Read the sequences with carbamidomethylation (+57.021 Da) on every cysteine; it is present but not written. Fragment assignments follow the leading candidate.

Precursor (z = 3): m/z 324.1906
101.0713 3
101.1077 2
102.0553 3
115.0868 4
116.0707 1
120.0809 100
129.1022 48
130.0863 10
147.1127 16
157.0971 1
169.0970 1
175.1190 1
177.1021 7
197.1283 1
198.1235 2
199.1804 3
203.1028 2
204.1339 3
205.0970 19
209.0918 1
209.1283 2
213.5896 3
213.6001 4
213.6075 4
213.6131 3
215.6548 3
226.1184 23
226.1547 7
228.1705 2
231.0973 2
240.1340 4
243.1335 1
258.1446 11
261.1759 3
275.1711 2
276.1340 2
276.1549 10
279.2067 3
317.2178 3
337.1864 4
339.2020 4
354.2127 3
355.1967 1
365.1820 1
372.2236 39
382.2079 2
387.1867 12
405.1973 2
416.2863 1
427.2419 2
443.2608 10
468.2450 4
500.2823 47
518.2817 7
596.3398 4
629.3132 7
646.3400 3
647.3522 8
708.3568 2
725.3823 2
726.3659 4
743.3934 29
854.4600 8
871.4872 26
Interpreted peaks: 147.1127 is y1 +K; 276.1549 is y2 +E; 405.1973 is y3 +E; 203.1028 is y3++; 518.2817 is y4 +L; 646.3400 is y5 +Q; 743.3934 is y6 +P; 871.4872 is y7 +K; 228.1705 is b2 +VK; 129.1022 is y1-H2O; 130.0863 is y1-NH3; 258.1446 is y2-H2O; 387.1867 is y3-H2O; 629.3132 is y5-NH3; 725.3823 is y6-H2O; 726.3659 is y6-NH3; 854.4600 is y7-NH3; 427.2419 is y7-H2O++; 275.1711 is b5-NH3++; 339.2020 is b6-H2O++; 354.2127 is int. KPQ; 468.2450 is int. PQLE; 101.0713 is Q immonium; 101.1077 is K immonium; 102.0553 is E immonium
Plausible peptides:
1. VKPQLEEK	99%
Molecular formula: C43H75N11O14
Theoretical neutral mass: 969.5495 Da
Precursor mass error: +0.5 ppm
Intensity explained: 40%
Backbone bonds with an ion: 7 of 7
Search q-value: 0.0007
From protein: Cystatin-A (CSTA, P01040)
Protein positions: 23-30
Taxon: Homo sapiens
Order not fixed by the main ion series: none

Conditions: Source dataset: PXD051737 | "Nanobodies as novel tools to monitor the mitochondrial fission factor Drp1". In terms of species, the sample is from Homo sapiens. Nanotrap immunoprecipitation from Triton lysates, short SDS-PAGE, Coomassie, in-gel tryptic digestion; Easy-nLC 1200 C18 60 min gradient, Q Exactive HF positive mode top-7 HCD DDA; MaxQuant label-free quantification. The sample: strain: U2OS; material: cell lysate pull-down (bound fraction); extract: nanotrap immunoprecipitation. Protease: trypsin. Spectra were acquired on Q Exactive HF. Processing: isotope clusters collapsed and converted to charge 1; other peaks left as measured.